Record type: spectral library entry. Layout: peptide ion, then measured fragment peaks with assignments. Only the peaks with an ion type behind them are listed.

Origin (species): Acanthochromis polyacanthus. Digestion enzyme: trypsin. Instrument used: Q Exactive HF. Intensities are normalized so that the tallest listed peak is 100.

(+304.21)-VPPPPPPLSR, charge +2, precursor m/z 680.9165
```text
175.119 <14> [y1],
195.112 <8> [int. PP],
305.210 <25> [intact tag],
376.286 <18> [a1],
404.278 <87> [b1],
430.752 <4> [y8(2+)],
569.342 <5> [y5],
649.364 <4> [y6-NH3],
666.394 <10> [y6],
746.419 <8> [y7-NH3],
763.446 <29> [y7],
860.498 <15> [y8],
940.533 <5> [y9-NH3],
957.552 <100> [y9]
```
How sure: 0.99

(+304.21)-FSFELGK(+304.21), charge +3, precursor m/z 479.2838
```text
102.055 <57> [imm(E)],
207.113 <12> [int. SF-CO],
235.106 <9> [int. SF],
277.119 <16> [int. FE],
305.210 <24> [intact tag],
424.283 <13> [a1],
451.317 <43> [y1],
452.274 <40> [b1],
508.337 <100> [y2],
521.301 <41> [b2-H2O],
539.309 <34> [b2],
621.424 <22> [y3],
658.386 <10> [a3],
668.374 <14> [b3-H2O],
686.381 <26> [b3],
787.424 <10> [a4],
815.423 <38> [b4]
```
How sure: 0.99

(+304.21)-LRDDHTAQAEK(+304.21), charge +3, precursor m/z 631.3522
```text
110.072 <64> [imm(H)],
305.210 <34> [intact tag],
345.214 <19> [b3(2+)],
402.728 <100> [b4(2+)],
451.316 <69> [y1],
471.257 <22> [b5(2+)],
512.777 <22> [b6-H2O(2+)],
557.297 <18> [b7(2+)],
580.358 <26> [y2],
651.395 <41> [y3],
689.424 <20> [b3],
804.449 <57> [b4]
```
How sure: 0.99

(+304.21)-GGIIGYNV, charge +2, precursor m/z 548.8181
```text
136.076 <100> [imm(Y)],
193.097 <28> [int. GY-CO],
214.118 <6> [y2-H2O],
215.102 <24> [y2-NH3],
221.092 <11> [int. GY],
232.129 <19> [y2],
278.113 <7> [int. YN],
305.209 <7> [intact tag],
362.231 <7> [b1],
419.253 <34> [b2],
504.342 <25> [a3],
532.337 <63> [b3],
645.423 <23> [b4],
702.443 <38> [b5],
837.513 <8> [a6],
865.498 <5> [b6]
```
How sure: 0.99

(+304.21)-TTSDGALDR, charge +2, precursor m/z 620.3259
```text
112.087 <10> [imm(R-NH3)],
158.093 <11> [y1-NH3],
175.119 <100> [y1],
273.119 <10> [y2-NH3],
290.146 <3> [y2],
386.202 <7> [y3-NH3],
406.259 <9> [b1],
507.306 <3> [b2],
531.288 <55> [y5],
709.363 <13> [b4],
733.350 <9> [y7],
834.397 <13> [y8],
837.419 <11> [b6],
1065.521 <4> [b8]
```
How sure: 0.99